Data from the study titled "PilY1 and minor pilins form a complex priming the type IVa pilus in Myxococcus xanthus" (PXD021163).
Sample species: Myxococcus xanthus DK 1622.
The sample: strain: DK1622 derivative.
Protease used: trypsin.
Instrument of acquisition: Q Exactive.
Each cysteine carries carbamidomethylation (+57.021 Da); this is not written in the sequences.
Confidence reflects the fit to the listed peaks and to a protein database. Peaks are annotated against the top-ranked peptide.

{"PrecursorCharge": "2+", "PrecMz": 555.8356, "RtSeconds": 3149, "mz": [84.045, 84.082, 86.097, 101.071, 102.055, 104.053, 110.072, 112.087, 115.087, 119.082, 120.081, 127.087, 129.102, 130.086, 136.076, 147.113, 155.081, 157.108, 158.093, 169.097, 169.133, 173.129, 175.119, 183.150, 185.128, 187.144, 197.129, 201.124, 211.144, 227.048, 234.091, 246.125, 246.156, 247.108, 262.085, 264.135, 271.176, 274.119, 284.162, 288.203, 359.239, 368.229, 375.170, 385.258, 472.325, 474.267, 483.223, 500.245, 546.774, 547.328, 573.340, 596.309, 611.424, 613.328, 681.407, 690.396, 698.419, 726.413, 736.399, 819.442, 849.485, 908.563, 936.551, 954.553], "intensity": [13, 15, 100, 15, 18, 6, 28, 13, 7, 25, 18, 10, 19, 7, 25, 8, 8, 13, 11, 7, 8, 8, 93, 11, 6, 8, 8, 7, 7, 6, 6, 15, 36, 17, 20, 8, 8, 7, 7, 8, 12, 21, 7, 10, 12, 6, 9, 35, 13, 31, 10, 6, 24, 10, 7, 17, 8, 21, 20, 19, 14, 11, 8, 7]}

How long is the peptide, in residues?
Residues: 9.

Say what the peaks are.
175.119 is y1 | 288.203 is y2 | 385.258 is y3 | 611.424 is y5 | 954.553 is y8 | 500.245 is b4 | 613.328 is b5 | 726.413 is b6 | 936.551 is b8 | 157.108 is y1-H2O | 158.093 is y1-NH3 | 271.176 is y2-NH3 | 368.229 is y3-NH3 | 483.223 is b4-NH3 | 596.309 is b5-NH3 | 698.419 is a6 | 183.150 is internal-IP-CO | 211.144 is internal-IP | 84.045 is imm E-H2O | 86.097 is imm L/I | 102.055 is imm E | 112.087 is imm R-NH3

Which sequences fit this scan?
- RVEDLIPLR (0.99)

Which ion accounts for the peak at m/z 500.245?
m/z 500.245 corresponds to b4, i.e. the first 4 residues (RVED), charge 1+.

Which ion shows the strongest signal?
m/z 86.097 is due to imm L/I, that is, the immonium ion of leucine or isoleucine.

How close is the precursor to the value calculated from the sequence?
Using the theoretical m/z of 555.8351, one obtains an error of +0.9 ppm.